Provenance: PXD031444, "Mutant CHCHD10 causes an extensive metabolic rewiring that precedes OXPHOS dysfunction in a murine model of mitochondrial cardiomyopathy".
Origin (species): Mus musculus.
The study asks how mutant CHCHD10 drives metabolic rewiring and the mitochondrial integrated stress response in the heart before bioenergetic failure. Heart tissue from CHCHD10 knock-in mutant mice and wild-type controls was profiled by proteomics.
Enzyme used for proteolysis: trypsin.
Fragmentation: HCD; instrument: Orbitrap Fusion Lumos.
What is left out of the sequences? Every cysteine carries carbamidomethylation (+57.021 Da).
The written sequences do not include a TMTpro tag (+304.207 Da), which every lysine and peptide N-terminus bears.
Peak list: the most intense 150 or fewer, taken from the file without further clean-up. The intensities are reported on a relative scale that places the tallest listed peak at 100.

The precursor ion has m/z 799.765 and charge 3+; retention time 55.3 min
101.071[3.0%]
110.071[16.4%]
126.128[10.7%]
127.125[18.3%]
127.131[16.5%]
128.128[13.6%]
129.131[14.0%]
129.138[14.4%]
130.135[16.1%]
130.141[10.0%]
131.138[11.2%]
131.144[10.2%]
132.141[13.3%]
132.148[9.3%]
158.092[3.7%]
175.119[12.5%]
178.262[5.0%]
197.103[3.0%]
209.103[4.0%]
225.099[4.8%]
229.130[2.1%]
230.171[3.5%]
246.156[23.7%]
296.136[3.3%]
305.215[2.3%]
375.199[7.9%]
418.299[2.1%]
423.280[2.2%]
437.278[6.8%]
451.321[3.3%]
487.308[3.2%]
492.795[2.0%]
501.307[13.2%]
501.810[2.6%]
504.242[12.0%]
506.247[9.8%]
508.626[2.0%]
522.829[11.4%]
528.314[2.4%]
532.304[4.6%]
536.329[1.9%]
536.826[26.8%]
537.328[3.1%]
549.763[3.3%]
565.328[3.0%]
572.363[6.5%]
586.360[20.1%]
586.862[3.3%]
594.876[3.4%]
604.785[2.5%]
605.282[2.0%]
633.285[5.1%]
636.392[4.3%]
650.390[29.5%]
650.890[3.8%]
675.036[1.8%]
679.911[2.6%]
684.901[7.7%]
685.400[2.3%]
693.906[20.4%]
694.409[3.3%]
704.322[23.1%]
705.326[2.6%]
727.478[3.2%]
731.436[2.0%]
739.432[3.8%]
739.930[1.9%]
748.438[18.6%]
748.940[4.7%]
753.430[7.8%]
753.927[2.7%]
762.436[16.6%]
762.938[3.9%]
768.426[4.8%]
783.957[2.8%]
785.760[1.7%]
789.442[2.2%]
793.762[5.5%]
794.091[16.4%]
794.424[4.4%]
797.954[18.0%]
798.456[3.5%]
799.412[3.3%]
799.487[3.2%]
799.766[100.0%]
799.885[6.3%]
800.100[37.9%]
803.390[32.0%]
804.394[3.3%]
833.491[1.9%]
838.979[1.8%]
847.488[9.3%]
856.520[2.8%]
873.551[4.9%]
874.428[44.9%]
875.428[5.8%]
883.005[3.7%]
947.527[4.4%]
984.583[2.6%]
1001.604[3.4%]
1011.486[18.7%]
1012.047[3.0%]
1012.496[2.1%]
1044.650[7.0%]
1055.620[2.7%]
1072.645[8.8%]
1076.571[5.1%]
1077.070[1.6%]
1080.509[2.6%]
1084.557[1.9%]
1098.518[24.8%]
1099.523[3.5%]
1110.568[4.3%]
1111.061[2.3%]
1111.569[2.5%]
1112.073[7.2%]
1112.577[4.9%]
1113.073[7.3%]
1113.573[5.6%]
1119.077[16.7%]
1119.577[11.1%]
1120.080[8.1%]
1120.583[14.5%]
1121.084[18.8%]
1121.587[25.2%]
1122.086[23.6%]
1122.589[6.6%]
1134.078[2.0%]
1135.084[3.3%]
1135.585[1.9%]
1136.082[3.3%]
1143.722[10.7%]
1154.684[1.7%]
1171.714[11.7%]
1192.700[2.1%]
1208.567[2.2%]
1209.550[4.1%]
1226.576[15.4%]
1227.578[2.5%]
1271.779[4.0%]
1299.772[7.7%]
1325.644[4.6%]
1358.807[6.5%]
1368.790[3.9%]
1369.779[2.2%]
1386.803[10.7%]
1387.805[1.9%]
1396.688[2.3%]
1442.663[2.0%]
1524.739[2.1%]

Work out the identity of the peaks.
799.766 = prec+++, 874.428 = y8, 800.100 = prec+++ isotope, 803.390 = y7, 650.390 = b9++, 536.826 = b7++, 1098.518 = y10, 246.156 = y2, 704.322 = y6, 693.906 = b10++, 586.360 = b8++, 1011.486 = y9, 127.125 = tag reporter, 797.954 = b12++, 762.436 = b11++, 127.131 = tag reporter, 110.071 = immonium H, 794.091 = prec-NH3+++, 130.135 = tag reporter, 1226.576 = y11, 129.138 = tag reporter, 129.131 = tag reporter, 128.128 = tag reporter, 132.141 = tag reporter, 501.307 = b6++, 175.119 = y1, 504.242 = y4, 1171.714 = b8, 131.138 = tag reporter, 1386.803 = b10, 126.128 = tag reporter, 1143.722 = a8, 131.144 = tag reporter, 130.141 = tag reporter, 506.247 = y9++, 132.148 = tag reporter, 847.488 = b13++, 1072.645 = b7, 375.199 = y3, 753.430 = b11-H2O++, 1299.772 = b9, 684.901 = b10-H2O++, 1044.650 = a7, 437.278 = b5++, 1358.807 = a10, 875.428 = y8 isotope, 793.762 = prec-H2O+++, 633.285 = y5, 1076.571 = b17++, 873.551 = b5, 225.099 = internal SH, 1325.644 = y12, 947.527 = b15++, 794.424 = prec-NH3+++ isotope, 1209.550 = y11-NH3, 209.103 = internal HA, 1271.779 = a9, 762.938 = b11++ isotope, 1368.790 = b10-H2O, 650.890 = b9++ isotope, 883.005 = b14++, 158.092 = y1-NH3, 798.456 = b12++ isotope, 1099.523 = y10 isotope, 1001.604 = b6, 694.409 = b10++ isotope, 586.862 = b8++ isotope, 804.394 = y7 isotope, 549.763 = y10++, 296.136 = internal SHA, 727.478 = b4-NH3, 537.328 = b7++ isotope, 197.103 = internal SH-CO, 101.071 = immonium Q, 1012.047 = b16++, 856.520 = b5-NH3, 753.927 = b11-H2O++ isotope, 1055.620 = b7-NH3, 501.810 = b6++ isotope, 984.583 = b6-NH3, 1080.509 = y10-H2O, 705.326 = y6 isotope, 1227.578 = y11 isotope, 604.785 = y11-H2O++, 528.314 = b7-NH3++, 685.400 = b10-H2O++ isotope, 305.215 = tag ion, 1396.688 = y13, 1208.567 = y11-H2O, 789.442 = b12-NH3++, 418.299 = b1, 229.130 = y2-NH3, 1524.739 = y14, 1012.496 = y9 isotope, 492.795 = b6-NH3++, 605.282 = y11-H2O++ isotope, 1387.805 = b10 isotope, 838.979 = b13-NH3++, 1154.684 = b8-NH3, 1077.070 = b17++ isotope

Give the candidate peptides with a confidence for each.
LRGIEQAVQSHAVAEEEAR
Estimated probability: 0.99
Close rivals: nothing close

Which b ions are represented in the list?
b1, b5, b6, b7, b8, b9, b10, b11, b12, b13, b14, b15, b16 and b17.